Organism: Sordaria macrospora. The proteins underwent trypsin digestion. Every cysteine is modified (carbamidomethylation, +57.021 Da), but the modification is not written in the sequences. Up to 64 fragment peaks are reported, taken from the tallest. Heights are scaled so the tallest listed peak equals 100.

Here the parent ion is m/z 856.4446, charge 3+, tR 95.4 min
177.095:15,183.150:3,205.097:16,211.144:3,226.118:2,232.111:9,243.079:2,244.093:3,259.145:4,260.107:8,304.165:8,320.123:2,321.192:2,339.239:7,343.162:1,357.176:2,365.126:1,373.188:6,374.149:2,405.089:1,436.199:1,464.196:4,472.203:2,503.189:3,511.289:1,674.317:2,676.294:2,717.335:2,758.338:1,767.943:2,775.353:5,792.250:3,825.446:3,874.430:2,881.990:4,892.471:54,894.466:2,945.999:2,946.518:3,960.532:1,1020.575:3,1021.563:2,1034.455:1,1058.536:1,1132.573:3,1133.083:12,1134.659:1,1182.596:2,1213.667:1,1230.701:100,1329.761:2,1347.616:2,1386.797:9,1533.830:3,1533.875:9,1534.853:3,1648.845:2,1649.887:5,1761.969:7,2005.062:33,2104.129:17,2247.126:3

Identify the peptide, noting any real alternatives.
GFVCVNELDFGVPLKPAMSAIFR
Confidence: very high
Could also be: none

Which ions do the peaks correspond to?
892.471 is y8, 1020.575 is y9, 1230.701 is y11, 1329.761 is y12, 1386.797 is y13, 1533.875 is y14, 1761.969 is y16, 945.999 is y17(2+), 2005.062 is y18, 2104.129 is y19, 1132.573 is y20(2+), 205.097 is b2, 304.165 is b3, 464.196 is b4, 1034.455 is b9, 1213.667 is y11-17, 2247.126 is y20-17, 436.199 is a4, 183.150 is int. PL-28, 211.144 is int. PL, 232.111 is int. VC-28, 244.093 is int. NE, 260.107 is int. VC, 320.123 is int. DFG, 339.239 is int. PLK, 343.162 is int. VNE, 357.176 is int. NEL, 374.149 is int. CVN, 472.203 is int. NELD, 503.189 is int. CVNE

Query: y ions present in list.
y8, y9, y11, y12, y13, y14, y16, y17, y18, y19 and y20.

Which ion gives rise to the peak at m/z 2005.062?
m/z 2005.062 corresponds to y18, i.e. the last 18 residues (NELDFGVPLKPAMSAIFR), charge 1+.

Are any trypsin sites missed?
No site was missed.

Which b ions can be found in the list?
b2, b3, b4 and b9.